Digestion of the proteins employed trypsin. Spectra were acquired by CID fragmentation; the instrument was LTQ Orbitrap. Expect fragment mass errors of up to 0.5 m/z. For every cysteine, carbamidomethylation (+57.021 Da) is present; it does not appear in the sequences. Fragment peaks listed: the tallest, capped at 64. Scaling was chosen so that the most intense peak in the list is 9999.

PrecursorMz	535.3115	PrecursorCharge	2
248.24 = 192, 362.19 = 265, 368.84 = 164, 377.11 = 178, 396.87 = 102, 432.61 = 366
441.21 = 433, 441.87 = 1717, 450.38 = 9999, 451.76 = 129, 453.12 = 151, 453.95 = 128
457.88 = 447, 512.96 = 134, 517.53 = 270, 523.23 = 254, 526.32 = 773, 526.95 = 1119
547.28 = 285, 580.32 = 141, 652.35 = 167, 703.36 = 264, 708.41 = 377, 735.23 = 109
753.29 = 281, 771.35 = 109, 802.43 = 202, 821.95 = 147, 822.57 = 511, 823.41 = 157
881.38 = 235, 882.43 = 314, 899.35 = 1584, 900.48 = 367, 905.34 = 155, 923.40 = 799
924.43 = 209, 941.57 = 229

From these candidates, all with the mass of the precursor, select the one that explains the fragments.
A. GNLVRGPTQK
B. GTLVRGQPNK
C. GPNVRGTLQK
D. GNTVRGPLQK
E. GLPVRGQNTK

E; GLPVRGQNTK. How many b and y ions does each candidate match? 1 for A, 2 for B, 2 for C, 1 for D and 12 for E.

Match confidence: high, 99%
Fragment assignments:
y8++: 450.38
y8: 899.35
b9: 923.40
prec-H2O++: 526.32
b8: 822.57
b7: 708.41
y8 isotope: 900.48
y8-NH3: 882.43
y5: 547.28
y3: 362.19
y6: 703.36
b5: 523.23
y8-H2O: 881.38
b9 isotope: 924.43
y7: 802.43
b8 isotope: 823.41